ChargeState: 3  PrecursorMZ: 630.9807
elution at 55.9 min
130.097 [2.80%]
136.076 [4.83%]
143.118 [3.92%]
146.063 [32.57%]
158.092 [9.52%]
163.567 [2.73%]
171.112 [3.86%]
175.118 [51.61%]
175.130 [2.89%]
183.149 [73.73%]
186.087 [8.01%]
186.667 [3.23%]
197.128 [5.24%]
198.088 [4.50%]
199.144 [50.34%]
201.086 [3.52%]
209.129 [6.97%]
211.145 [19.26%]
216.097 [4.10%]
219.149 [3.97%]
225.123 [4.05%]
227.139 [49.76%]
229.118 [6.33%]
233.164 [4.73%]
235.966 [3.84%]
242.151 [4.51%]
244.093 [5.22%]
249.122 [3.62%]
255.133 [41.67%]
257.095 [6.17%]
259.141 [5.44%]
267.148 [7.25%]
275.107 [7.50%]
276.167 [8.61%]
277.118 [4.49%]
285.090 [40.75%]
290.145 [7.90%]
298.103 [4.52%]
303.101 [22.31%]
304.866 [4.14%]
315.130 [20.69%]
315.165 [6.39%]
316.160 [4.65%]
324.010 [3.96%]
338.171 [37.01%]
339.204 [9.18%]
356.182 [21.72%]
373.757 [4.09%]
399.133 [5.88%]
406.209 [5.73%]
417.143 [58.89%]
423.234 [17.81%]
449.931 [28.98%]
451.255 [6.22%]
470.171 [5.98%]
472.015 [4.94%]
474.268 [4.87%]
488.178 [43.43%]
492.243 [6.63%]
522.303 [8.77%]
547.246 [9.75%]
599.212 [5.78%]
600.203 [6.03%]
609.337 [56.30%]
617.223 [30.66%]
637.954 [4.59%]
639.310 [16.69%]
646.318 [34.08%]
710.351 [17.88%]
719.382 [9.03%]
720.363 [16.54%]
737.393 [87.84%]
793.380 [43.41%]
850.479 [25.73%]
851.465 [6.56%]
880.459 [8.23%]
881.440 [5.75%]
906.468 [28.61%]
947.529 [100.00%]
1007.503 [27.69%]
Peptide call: (ac)-MENAELDVPIQSVFTR, probability 99%
Mods: acetylation on the N-terminus
Explained intensity: 60%
Cleavages seen: 12 of 15
From protein: Thrombospondin-1 (THBS1, P07996)
Location: 174-189
Organism: Homo sapiens
Precursor neutral mass: 1889.920 Da
Interpreted peaks: a1 at 146.063 | y1-NH3 at 158.092 | y1 at 175.118 | internal PI-CO at 183.149 | internal NA at 186.087 | internal VP at 197.128 | internal QS-H2O at 198.088 | internal AE at 201.086 | internal PI at 211.145 | internal QS at 216.097 | internal LD at 229.118 | internal IQ at 242.151 | internal EN at 244.093 | internal FT at 249.122 | y2-NH3 at 259.141 | a2 at 275.107 | y2 at 276.167 | b2-H2O at 285.090 | b2 at 303.101 | internal ENA at 315.130 | internal QSV at 315.165 | internal PIQ at 339.204 | b3-H2O at 399.133 | y3-NH3 at 406.209 | b3 at 417.143 | y3 at 423.234 | b4-H2O at 470.171 | y8^2 at 474.268 | b4 at 488.178 | y4 at 522.303 | b5-H2O at 599.212 | y5 at 609.337 | b5 at 617.223 | y6-H2O at 719.382 | y6-NH3 at 720.363 | y6 at 737.393 | y7 at 850.479 | y8 at 947.529

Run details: Origin (species): Homo sapiens. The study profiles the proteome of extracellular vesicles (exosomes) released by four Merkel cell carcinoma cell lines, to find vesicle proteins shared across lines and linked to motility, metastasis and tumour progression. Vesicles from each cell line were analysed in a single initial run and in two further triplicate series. Experimental condition: health: Merkel cell carcinoma; material: extracellular vesicles (exosomes) from cell culture; strain: MCC13. Proteolysis was carried out with trypsin. Spectra were acquired by HCD fragmentation.